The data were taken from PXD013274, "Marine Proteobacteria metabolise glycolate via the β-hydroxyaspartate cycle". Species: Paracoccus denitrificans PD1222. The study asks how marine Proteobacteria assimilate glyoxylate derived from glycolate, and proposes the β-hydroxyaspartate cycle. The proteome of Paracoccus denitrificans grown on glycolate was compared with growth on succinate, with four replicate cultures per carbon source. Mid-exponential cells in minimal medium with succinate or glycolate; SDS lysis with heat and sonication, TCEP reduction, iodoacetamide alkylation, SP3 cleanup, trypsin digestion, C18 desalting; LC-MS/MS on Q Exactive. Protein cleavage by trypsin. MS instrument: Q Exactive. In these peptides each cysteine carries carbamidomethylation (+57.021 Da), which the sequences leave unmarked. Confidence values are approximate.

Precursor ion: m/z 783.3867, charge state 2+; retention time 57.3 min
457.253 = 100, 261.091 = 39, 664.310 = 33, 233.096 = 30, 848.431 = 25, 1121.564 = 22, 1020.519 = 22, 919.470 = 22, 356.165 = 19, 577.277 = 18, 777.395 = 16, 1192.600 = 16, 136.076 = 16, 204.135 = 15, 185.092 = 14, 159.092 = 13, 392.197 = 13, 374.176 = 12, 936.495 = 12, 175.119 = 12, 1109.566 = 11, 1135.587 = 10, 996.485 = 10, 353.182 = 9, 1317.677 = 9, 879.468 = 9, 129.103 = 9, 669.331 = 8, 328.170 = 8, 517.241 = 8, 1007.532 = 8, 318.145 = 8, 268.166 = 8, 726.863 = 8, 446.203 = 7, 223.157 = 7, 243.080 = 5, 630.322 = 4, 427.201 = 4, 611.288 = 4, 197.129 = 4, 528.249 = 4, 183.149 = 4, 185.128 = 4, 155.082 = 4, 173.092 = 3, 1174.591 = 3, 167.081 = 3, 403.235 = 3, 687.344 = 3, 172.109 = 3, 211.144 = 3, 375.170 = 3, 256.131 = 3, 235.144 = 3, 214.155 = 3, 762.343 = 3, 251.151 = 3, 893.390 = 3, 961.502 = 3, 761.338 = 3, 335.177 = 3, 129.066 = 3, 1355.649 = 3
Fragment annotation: 204.135: y2, 335.177: y3, 392.197: y4, 577.277: y6, 664.310: y7, 777.395: y8, 848.431: y9, 919.470: y10, 1020.519: y11, 1121.564: y12, 1192.600: y13, 261.091: b2, 374.176: b3, 129.103: y1-H2O, 375.170: y4-NH3, 243.080: b2-H2O, 356.165: b3-H2O, 427.201: b4-H2O, 528.249: b5-H2O, 233.096: a2, 155.082: internal AT-H2O, 173.092: internal AT, 185.128: internal LA
ID: EMLATTAALSGQGMGK (very high)
Modifications: none | Calculated mass: 1564.7589 Da | Error: -0.0 ppm | Bonds covered: 12 of 15 | Organism: Paracoccus denitrificans
Probably co-isolated: IPGYGAAGPLPDPGQR, charge 2, m/z 783.41; its peaks: 175.119: y1, 211.144: b2, 268.166: b3, 457.253: y4, 630.322: b7, 669.331: y6, 687.344: b8, 879.468: y8, 936.495: y9, 1007.532: y10, 1109.566: b12, 1135.587: y12